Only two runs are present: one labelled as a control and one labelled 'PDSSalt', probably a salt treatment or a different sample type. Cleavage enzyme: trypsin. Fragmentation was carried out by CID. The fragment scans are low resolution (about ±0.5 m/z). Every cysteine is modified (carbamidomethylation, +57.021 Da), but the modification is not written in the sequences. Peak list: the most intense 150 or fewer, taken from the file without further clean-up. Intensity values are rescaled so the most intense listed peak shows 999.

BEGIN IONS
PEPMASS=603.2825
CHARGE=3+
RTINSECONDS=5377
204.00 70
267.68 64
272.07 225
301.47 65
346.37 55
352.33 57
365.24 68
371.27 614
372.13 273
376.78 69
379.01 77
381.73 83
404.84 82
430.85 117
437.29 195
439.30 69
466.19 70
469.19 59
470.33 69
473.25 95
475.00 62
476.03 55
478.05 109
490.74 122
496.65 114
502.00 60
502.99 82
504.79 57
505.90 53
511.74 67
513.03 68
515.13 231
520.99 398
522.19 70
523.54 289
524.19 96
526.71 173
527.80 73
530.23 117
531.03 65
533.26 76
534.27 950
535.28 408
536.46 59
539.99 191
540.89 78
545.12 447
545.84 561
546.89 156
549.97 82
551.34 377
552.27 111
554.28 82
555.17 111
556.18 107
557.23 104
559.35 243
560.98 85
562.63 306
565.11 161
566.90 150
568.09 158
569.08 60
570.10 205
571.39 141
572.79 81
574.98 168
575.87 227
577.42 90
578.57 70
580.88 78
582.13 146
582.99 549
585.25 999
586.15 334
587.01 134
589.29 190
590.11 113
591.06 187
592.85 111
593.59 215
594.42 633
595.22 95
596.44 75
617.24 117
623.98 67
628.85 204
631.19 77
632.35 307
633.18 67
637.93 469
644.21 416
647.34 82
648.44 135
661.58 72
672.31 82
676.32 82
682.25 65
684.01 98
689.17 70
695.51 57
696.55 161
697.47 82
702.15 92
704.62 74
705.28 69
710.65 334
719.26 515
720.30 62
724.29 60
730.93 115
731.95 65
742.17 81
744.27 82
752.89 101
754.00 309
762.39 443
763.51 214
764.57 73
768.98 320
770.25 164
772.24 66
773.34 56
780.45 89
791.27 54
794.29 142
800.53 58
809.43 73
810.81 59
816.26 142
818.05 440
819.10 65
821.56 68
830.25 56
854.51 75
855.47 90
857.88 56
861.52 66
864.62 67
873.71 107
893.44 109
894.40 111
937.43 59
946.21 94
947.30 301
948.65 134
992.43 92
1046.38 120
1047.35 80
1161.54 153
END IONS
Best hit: [Acetyl]-MQNEVGDMVDLYVPR
Certainty: 99%
Precursor error: -1.3 ppm; Matched intensity: 32%; Bond coverage: 12 of 14; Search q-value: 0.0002; Neutral mass: 1806.826 Da; Residues the ladder does not order: N3-E4, P14-R15
Fragment matches:
y2 272.07
y3 371.27
y8++ 496.65
y4 534.27
y4 isotope 535.28
b4 545.12
y9++ 554.28
y10++ 582.99
y11++ 632.35
b11++ 637.93
b5 644.21
y5 647.34
b12++ 719.26
y13++ 754.00
y6 762.39
y6 isotope 763.51
b13++ 768.98
b7 816.26
y14++ 818.05
y7 861.52
b8 947.30
y8 992.43
b9 1046.38
b9 isotope 1047.35